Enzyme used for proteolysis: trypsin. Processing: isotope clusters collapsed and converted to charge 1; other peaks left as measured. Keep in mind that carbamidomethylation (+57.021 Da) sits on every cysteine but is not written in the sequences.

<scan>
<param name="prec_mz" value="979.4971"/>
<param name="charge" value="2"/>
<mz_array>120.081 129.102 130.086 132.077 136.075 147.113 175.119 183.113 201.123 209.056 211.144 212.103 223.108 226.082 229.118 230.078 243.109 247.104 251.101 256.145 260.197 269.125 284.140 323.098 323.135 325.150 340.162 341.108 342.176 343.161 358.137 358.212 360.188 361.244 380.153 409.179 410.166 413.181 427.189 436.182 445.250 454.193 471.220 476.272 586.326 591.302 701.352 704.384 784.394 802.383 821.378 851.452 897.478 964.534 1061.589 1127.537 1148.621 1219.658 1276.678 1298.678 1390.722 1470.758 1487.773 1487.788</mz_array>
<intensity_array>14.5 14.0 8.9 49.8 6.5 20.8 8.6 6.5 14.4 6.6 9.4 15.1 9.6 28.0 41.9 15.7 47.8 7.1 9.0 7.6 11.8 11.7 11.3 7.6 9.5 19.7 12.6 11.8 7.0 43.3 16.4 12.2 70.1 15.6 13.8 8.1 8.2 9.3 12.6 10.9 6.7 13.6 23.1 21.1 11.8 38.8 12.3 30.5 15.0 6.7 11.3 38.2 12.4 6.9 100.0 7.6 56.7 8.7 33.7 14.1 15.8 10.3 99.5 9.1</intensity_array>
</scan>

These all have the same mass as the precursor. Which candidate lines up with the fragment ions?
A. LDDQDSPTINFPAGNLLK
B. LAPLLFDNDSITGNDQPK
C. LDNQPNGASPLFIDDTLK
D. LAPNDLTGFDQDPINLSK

LDNQPNGASPLFIDDTLK (C). For the b and y ions, the match counts are 3 for A, 1 for B, 17 for C and 1 for D.

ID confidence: 0.99
Fragment matches: 1061.59 = y9+, 1487.77 = y14+, 1148.62 = y10+, 243.11 = internal NQ, 343.16 = b3+, 229.12 = b2+, 591.30 = y5+, 851.45 = y7+, 1276.68 = y12+, 704.38 = y6+, 471.22 = b4+, 476.27 = y4+, 147.11 = y1+, 325.15 = b3-H2O+, 358.14 = internal DNQ, 1390.72 = y13+, 230.08 = internal DN, 361.24 = y3+, 212.10 = internal PN, 120.08 = immonium F, 201.12 = a2+, 129.10 = y1-H2O+, 454.19 = b4-NH3+, 340.16 = internal NQP, 701.35 = internal PLFIDD, 358.21 = internal PLF, 586.33 = internal PLFID, 260.20 = y2+, 269.13 = internal PNG, 1470.76 = y14-NH3+, 211.14 = internal PL, 130.09 = y1-NH3+, 1219.66 = y11+, 964.53 = y8+